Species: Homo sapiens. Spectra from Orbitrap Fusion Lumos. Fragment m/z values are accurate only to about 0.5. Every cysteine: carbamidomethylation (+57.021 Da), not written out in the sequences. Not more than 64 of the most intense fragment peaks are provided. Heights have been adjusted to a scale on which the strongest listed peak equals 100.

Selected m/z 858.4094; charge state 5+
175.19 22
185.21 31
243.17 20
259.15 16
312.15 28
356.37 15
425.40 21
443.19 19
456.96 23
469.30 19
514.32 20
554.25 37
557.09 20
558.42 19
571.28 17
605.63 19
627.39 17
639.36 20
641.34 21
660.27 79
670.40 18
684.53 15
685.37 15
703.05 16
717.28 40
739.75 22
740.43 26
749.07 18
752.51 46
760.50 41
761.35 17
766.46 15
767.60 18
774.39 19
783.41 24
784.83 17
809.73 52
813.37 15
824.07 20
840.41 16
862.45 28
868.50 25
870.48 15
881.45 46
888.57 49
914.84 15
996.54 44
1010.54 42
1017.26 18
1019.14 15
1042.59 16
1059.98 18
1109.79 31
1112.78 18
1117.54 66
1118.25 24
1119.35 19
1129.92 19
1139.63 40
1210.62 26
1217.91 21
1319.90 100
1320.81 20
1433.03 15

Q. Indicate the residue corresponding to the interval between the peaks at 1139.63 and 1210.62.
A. Delta = 70.99; match: alanine (A) (residue mass 71.04).

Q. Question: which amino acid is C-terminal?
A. The residue is arginine (R).

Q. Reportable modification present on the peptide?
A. Yes, this peptide carries phosphorylation on S3.

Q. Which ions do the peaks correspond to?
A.
m/z 175.19: y1
m/z 312.15: y2
m/z 425.40: y3
m/z 456.96: b8-H3PO4^2
m/z 554.25: y4
m/z 557.09: b10-H3PO4^2
m/z 639.36: b5
m/z 641.34: b11^2
m/z 717.28: y12^2
m/z 740.43: y6
m/z 749.07: b14^2
m/z 752.51: b6
m/z 783.41: b7-H3PO4
m/z 824.07: y14^2
m/z 868.50: y7
m/z 881.45: b7
m/z 888.57: y15^2
m/z 996.54: y8
m/z 1010.54: b8
m/z 1017.26: y18^2
m/z 1019.14: b20-H2O^2
m/z 1109.79: y9
m/z 1117.54: y21^2
m/z 1139.63: b9
m/z 1210.62: b10
m/z 1217.91: y23^2
m/z 1319.90: y11
m/z 1320.81: y11 13C

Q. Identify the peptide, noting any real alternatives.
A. KDS(+79.97)LDLEEEAASGASSALEAGGSSGLEDVLPLLQQADELHR, probability 0.99

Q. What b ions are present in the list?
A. b5, b6, b7, b8, b9, b10, b11 and b14.

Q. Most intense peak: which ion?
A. The peak at m/z 1319.90 belongs to y11, i.e. the last 11 residues (PLLQQADELHR), charge 1+.

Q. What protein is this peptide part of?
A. Regulator of microtubule dynamics protein 3 (RMDN3, Q96TC7), residues 210 to 250.